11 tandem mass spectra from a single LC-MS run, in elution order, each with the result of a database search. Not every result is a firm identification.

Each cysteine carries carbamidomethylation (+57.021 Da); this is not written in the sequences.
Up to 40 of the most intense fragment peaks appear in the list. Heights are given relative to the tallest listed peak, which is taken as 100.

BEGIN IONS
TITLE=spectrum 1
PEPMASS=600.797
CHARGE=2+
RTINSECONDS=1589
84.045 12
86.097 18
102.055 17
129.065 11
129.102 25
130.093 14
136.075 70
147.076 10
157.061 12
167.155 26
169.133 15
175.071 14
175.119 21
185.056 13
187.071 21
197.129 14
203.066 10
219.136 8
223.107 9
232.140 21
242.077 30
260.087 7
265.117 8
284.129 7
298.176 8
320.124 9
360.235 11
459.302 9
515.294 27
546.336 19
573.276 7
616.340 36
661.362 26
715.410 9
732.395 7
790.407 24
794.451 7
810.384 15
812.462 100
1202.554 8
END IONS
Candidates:
1. DSGEPVTPTAAR, 99%
Calculated mass: 1199.5782 Da; Neutral mass: 1199.579 Da; Order taken from the database: D1-S2, P8-A11
Identified fragments: immonium E-H2O = 84.045 | immonium E = 102.055 | a2 = 175.071 | y1 = 175.119 | b2-H2O = 185.056 | b2 = 203.066 | b3-H2O = 242.077 | b3 = 260.087 | int(PVT) = 298.176 | y5 = 515.294 | y6 = 616.340 | y7 = 715.410 | y8-H2O = 794.451 | y8 = 812.462

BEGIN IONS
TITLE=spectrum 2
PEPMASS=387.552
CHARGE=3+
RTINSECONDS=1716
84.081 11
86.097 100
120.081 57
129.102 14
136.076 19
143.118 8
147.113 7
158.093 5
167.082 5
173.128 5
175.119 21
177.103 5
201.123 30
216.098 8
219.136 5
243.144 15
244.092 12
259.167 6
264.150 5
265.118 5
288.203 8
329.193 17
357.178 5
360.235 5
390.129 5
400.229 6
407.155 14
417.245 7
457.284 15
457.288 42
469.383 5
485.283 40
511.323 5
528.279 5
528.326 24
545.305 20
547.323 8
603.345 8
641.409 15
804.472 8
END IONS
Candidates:
1. INEYLAPGRK, 99%
Calculated mass: 1159.6350 Da; Neutral mass: 1159.634 Da; Order taken from the database: I1-E3, G8-R9
Identified fragments: immonium K-NH3 = 84.081 | immonium L/I = 86.097 | y1-H2O = 129.102 | immonium Y = 136.076 | y1 = 147.113 | b3 = 357.178 | y3 = 360.235 | int(NEY) = 407.155 | y4 = 457.288 | y5 = 528.326 | y6 = 641.409 | y7 = 804.472

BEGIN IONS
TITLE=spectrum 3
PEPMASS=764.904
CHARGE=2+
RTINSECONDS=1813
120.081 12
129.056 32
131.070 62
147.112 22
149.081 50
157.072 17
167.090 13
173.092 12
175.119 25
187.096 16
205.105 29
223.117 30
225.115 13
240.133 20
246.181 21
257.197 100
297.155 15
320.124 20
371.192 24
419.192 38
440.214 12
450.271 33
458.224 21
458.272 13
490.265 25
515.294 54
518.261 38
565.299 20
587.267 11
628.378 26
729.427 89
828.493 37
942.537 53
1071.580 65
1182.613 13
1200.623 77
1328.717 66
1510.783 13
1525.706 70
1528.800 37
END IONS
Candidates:
1. AEKEENVTLGPSVR, 99%
Calculated mass: 1527.7893 Da; Neutral mass: 1527.793 Da; Order taken from the database: A1-E2, P11-V13
Identified fragments: a2 = 173.092 | y1 = 175.119 | b4-H2O = 440.214 | b4 = 458.224 | y4 = 458.272 | y5 = 515.294 | b5 = 587.267 | y6 = 628.378 | y7 = 729.427 | y8 = 828.493 | y9 = 942.537 | y10 = 1071.580 | y11-H2O = 1182.613 | y11 = 1200.623 | y12 = 1328.717 | parent = 1528.800

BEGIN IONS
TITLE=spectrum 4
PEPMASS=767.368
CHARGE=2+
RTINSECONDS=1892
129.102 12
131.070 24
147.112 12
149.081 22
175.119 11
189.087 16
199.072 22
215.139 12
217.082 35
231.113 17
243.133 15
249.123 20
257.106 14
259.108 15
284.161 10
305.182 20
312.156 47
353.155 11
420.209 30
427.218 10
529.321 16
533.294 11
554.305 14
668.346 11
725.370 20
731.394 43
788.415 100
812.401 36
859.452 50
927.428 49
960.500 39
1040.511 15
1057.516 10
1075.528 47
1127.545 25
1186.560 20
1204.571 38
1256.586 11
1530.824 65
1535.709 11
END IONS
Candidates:
1. DTIEDTAGPTIDSAK, 99%
Calculated mass: 1532.7206 Da; Neutral mass: 1532.721 Da; Order taken from the database: D1-T2, P9-T10, S13-A14
Identified fragments: y1-H2O = 129.102 | y1 = 147.112 | a2 = 189.087 | b2-H2O = 199.072 | int(TI) = 215.139 | b2 = 217.082 | int(IE) = 243.133 | y3 = 305.182 | b3-H2O = 312.156 | y4 = 420.209 | int(PTID) = 427.218 | y5 = 533.294 | y7 = 731.394 | y8 = 788.415 | y9 = 859.452 | y10 = 960.500 | y11-H2O = 1057.516 | y11 = 1075.528 | y12-H2O = 1186.560 | y12 = 1204.571

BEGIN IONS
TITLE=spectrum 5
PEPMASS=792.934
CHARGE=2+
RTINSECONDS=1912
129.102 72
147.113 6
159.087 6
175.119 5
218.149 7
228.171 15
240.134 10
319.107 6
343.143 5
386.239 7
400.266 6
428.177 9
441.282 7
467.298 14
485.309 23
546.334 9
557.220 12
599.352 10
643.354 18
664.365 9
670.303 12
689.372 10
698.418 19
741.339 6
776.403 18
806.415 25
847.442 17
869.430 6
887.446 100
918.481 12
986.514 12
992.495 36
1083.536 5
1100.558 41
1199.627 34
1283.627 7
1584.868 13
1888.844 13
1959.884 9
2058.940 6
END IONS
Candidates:
1. ASVKVNVPSNEELAK, 99%
Calculated mass: 1583.8519 Da; Neutral mass: 1583.853 Da; Order taken from the database: A1-V3, P8-L13
Identified fragments: y1-H2O = 129.102 | y1 = 147.113 | y2 = 218.149 | int(VK) = 228.171 | b3-H2O = 240.134 | b4 = 386.239 | int(PSNE) = 428.177 | int(VKVN) = 441.282 | b5-H2O = 467.298 | b5 = 485.309 | int(PSNEE) = 557.220 | b6 = 599.352 | y12(2+) = 664.365 | int(PSNEEL) = 670.303 | b7 = 698.418 | y8-H2O = 869.430 | y8 = 887.446 | y9 = 986.514 | y10-NH3 = 1083.536 | y10 = 1100.558 | y11 = 1199.627
Apparently also in the isolation window: STSDSIWYGADRPK (2+), giving y3 = 400.266 | y6 = 643.354 | y7 = 806.415 | y8 = 992.495

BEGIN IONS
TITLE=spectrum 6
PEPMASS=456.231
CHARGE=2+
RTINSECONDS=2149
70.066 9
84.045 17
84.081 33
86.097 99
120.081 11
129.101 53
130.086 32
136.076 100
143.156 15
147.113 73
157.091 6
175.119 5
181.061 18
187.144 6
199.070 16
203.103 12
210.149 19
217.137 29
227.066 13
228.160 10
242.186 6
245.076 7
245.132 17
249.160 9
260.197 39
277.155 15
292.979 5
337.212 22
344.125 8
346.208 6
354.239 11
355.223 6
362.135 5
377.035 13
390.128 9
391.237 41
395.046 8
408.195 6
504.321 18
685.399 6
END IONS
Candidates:
1. EDYLMLK, 50%
2. EDYLMIK, 50%
I/L variants: identical fragment masses.
Neutral mass: 910.447 Da
Identified fragments, taking the likeliest candidate: immonium E-H2O = 84.045 | immonium K-NH3 = 84.081 | immonium L/I = 86.097 | y1-H2O = 129.101 | y1-NH3 = 130.086 | immonium Y = 136.076 | y1 = 147.113 | int(LM-CO) = 217.137 | b2-H2O = 227.066 | y2-H2O = 242.186 | b2 = 245.076 | int(LM) = 245.132 | int(YL-CO) = 249.160 | y2 = 260.197 | int(YL) = 277.155 | b3-H2O = 390.128 | y3 = 391.237 | int(YLM) = 408.195 | y4 = 504.321

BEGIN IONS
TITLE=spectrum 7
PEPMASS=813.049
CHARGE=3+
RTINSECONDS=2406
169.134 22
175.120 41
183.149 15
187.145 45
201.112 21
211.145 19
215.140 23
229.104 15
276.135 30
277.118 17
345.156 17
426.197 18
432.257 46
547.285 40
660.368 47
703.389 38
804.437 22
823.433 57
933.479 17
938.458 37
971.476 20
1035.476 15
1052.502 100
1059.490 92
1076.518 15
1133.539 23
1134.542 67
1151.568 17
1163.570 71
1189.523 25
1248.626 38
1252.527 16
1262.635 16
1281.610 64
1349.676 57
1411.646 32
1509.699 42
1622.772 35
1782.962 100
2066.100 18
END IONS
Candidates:
1. FKDGYM(+15.99)ISSGSPVNDYIDSAVR, 90%
Calculated mass: 2436.1267 Da; Neutral mass: 2436.125 Da; Order taken from the database: F1-S11, S19-V21
Identified fragments: y1 = 175.120 | int(PVND) = 426.197 | y4 = 432.257 | y5 = 547.285 | y6 = 660.368 | y7 = 823.433 | y8 = 938.458 | y9-NH3 = 1035.476 | y9 = 1052.502 | y10-NH3 = 1134.542 | y10 = 1151.568 | b11 = 1189.523 | y11 = 1248.626

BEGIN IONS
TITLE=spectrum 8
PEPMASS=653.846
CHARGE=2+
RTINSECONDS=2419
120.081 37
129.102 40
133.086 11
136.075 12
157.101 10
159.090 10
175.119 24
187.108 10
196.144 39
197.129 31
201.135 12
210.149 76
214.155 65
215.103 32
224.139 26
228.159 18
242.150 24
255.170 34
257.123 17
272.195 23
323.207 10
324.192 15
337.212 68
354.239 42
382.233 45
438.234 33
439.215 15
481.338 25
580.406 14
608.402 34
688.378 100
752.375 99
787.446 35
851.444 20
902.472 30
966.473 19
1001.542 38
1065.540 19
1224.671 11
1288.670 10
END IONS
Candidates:
1. QIVDVPSFM(+15.99)VR, 99%
Calculated mass: 1305.6751 Da; Neutral mass: 1305.677 Da; Order taken from the database: Q1-I2, P6-V10
Identified fragments: immonium F = 120.081 | y1 = 175.119 | a2 = 214.155 | b2-H2O = 224.139 | b2 = 242.150 | b3-H2O = 323.207 | b3-NH3 = 324.192 | b4-H2O = 438.234 | b4-NH3 = 439.215 | y6-CH4SO = 688.378 | y6 = 752.375 | y7-CH4SO = 787.446 | y7 = 851.444 | y8-CH4SO = 902.472 | y8 = 966.473 | y9-CH4SO = 1001.542 | y9 = 1065.540

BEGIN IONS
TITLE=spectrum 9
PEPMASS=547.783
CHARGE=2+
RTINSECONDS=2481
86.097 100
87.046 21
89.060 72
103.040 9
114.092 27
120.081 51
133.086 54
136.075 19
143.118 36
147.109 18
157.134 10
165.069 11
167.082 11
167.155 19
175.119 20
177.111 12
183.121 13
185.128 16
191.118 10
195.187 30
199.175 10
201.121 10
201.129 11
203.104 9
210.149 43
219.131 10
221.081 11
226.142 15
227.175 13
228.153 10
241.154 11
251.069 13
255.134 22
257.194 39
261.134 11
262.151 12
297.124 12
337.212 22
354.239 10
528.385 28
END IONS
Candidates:
1. FAFSPADLAR, 60%
2. another sequence or form, 40%
Neutral mass: 1093.551 Da
Identified fragments: immonium L/I = 86.097 | immonium F = 120.081 | y1 = 175.119 | a2 = 191.118

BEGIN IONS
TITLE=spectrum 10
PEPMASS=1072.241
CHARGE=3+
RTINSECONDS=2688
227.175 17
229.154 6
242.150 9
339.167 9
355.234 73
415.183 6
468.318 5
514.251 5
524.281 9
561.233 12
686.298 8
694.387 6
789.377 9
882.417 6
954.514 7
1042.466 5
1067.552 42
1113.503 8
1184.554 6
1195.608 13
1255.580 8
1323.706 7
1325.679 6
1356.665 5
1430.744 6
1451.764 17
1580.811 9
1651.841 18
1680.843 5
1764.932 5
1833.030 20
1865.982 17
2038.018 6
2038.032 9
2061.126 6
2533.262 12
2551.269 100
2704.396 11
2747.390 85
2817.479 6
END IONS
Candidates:
1. IIQIPVPSTEVGDTLAEGAKQPFEAVYVSR, 99%
Calculated mass: 3213.6921 Da; Neutral mass: 3213.701 Da; Order taken from the database: P7-V11, G12-D13, G18-A19, P22-E24, A25-V26, Y27-R30
Identified fragments: b2 = 227.175 | int(IQ) = 242.150 | b3 = 355.234 | int(PSTE) = 415.183 | b4 = 468.318 | int(PSTEV) = 514.251 | y4 = 524.281 | y6 = 694.387 | y9 = 1067.552 | y10 = 1195.608 | y11 = 1323.706 | y25(2+) = 1325.679 | y27(2+) = 1430.744 | y13 = 1451.764 | y14 = 1580.811 | y15 = 1651.841 | y16 = 1764.932 | y17 = 1865.982 | y19 = 2038.018 | y24-H2O = 2533.262 | y24 = 2551.269 | y26 = 2747.390

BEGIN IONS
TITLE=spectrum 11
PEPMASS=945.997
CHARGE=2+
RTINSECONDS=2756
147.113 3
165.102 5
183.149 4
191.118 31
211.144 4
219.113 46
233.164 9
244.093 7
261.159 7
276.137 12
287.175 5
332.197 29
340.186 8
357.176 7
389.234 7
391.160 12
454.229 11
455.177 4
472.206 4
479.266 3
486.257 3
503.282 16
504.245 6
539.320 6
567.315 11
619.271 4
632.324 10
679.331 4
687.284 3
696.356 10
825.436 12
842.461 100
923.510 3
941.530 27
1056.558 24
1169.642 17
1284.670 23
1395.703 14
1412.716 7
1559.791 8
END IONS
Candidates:
1. AFLFQDLDVPLENLEK, 99%
Calculated mass: 1889.9775 Da; Neutral mass: 1889.979 Da; Order taken from the database: A1-F2, P10-L11, N13-E15
Identified fragments: y1 = 147.113 | int(PL-CO) = 183.149 | a2 = 191.118 | int(PL) = 211.144 | b2 = 219.113 | int(FL-CO) = 233.164 | int(QD) = 244.093 | int(FL) = 261.159 | b3 = 332.197 | int(PLE) = 340.186 | int(QDL) = 357.176 | int(FQD) = 391.160 | int(PLEN) = 454.229 | int(QDLD) = 472.206 | b4 = 479.266 | y4-NH3 = 486.257 | y4 = 503.282 | int(LFQD) = 504.245 | int(PLENL) = 567.315 | y5 = 632.324 | int(PLENLE) = 696.356 | y7-NH3 = 825.436 | y7 = 842.461 | y8 = 941.530 | y9 = 1056.558 | y10 = 1169.642 | y11 = 1284.670 | y12-NH3 = 1395.703 | y12 = 1412.716 | y13 = 1559.791

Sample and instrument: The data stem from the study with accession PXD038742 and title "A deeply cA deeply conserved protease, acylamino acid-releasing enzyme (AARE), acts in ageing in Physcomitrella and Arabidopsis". Conditions of this sample: organism: Physcomitrella patens. Digestion protease: trypsin. Mass spectrometer used: Q Exactive.